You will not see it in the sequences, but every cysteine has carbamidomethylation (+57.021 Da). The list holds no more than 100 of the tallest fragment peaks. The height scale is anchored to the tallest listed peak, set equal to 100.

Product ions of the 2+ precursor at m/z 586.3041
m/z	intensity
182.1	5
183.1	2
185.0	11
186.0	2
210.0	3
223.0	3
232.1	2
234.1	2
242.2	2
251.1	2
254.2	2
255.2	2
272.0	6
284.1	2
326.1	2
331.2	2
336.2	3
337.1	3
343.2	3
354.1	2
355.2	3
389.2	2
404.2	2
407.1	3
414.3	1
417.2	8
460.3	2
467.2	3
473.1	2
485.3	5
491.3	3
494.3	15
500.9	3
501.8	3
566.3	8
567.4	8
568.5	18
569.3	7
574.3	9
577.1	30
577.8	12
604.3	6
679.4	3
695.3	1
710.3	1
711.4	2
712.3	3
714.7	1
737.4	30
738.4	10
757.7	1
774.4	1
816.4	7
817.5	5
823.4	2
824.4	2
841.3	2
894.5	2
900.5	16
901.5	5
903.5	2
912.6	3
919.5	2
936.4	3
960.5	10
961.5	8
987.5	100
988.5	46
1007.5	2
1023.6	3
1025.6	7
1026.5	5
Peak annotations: 185.0 (b2); 272.0 (b3); 331.2 (y3); 407.1 (a4); 417.2 (b4-H2O); 460.3 (y4); 494.3 (y8(2+)); 574.3 (y5); 577.1 (parent-H2O(2+)); 712.3 (b6); 737.4 (y6); 738.4 (y6+i); 823.4 (b7-H2O); 900.5 (y7); 901.5 (y7+i); 987.5 (y8); 988.5 (y8+i); 1025.6 (b9); 1026.5 (b9+i)
Candidate sequences:
#1 AISYYNEAIK, probability 0.99
Elemental formula: C54H82N12O17
Share of listed intensity explained: 62%
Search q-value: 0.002
Stretches of unproven order: A1-I2, A8-I9

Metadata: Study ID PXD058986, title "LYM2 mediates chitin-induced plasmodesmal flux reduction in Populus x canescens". Organism of origin: Populus tremula x Populus alba. Experimental condition: strain: INRA 717-1B4; material: leaf; extract: chitin bead affinity pull-down, SDS-PAGE gel slice in-gel tryptic digest. Digestion enzyme: trypsin. MS instrument: LTQ Orbitrap Velos. Fragment masses are of low resolution, good to about 0.5 m/z.